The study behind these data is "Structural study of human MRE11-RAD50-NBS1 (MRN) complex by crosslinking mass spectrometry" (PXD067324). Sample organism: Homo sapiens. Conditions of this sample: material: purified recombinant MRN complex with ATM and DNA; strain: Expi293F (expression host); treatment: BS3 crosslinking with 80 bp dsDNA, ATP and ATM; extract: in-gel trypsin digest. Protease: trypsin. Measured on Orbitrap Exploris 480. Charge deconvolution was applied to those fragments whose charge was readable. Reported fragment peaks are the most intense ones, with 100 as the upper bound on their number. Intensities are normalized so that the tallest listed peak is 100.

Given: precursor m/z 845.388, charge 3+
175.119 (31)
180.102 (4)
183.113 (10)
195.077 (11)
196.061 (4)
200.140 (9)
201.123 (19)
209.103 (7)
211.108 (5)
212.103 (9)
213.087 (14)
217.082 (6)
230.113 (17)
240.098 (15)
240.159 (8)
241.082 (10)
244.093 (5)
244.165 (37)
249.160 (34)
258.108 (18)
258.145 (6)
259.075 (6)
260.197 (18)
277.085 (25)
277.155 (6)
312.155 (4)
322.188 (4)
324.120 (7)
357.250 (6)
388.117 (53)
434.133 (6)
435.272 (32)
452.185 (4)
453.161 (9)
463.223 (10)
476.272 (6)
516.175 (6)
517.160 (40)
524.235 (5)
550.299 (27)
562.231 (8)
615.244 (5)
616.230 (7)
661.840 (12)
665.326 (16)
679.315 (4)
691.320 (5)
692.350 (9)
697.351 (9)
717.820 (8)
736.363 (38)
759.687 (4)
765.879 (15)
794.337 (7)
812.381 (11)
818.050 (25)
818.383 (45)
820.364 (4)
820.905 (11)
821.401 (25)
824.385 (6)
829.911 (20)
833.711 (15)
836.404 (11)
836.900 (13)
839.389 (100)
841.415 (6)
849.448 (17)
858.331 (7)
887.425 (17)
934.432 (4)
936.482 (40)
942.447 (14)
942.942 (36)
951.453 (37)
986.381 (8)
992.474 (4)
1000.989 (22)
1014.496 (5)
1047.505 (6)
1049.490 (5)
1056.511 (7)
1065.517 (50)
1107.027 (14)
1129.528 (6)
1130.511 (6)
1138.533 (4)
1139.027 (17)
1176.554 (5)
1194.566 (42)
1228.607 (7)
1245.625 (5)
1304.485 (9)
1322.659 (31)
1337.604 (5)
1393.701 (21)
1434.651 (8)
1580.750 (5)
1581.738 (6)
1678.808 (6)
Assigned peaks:
- 175.119: y1
- 322.188: y2
- 435.272: y3
- 550.299: y4
- 665.326: y5
- 736.363: y6
- 849.448: y7
- 936.482: y8
- 1065.517: y9
- 1194.566: y10
- 1322.659: y11
- 661.840: y11^2
- 1393.701: y12
- 697.351: y12^2
- 765.879: y13^2
- 829.911: y14^2
- 887.425: y15^2
- 951.453: y16^2
- 1000.989: y17^2
- 1139.027: y19^2
- 759.687: y19^3
- 258.108: b2
- 1047.505: y9-H2O
- 1176.554: y10-H2O
- 820.905: y14-H2O^2
- 821.401: y14-NH3^2
- 942.447: y16-H2O^2
- 942.942: y16-NH3^2
- 992.474: y17-NH3^2
- 1056.511: y18-H2O^2
- 1107.027: y19-CH4SO^2
- 1130.511: y19-NH3^2
- 240.098: b2-H2O
- 241.082: b2-NH3
- 388.117: b3-NH3
- 516.175: b4-H2O
- 517.160: b4-NH3
- 615.244: b5-H2O
- 616.230: b5-NH3
- 858.331: b7-H2O
- 986.381: b8-H2O
- 562.231: b9-H2O^2
- 230.113: a2
- 839.389: p-H2O^3
- 183.113: internal SL-H2O
- 200.140: internal AK
- 201.123: internal SL
- 209.103: internal HA
- 217.082: internal ES
- 244.093: internal QN[Deamidated]
- 258.145: internal KE
- 259.075: internal EM[Oxidation]-H2O
- 277.085: internal EM[Oxidation]
Rank 1: QEM[Oxidation]EVQN[Deamidated]QHAKEESLADDLFR
Certainty: fairly confident, 95%
Mods: oxidation on M3 and deamidation on N7; Share of listed intensity explained: 69%; Organism: Homo sapiens; Order taken from the database: Q1-E2, M3-E4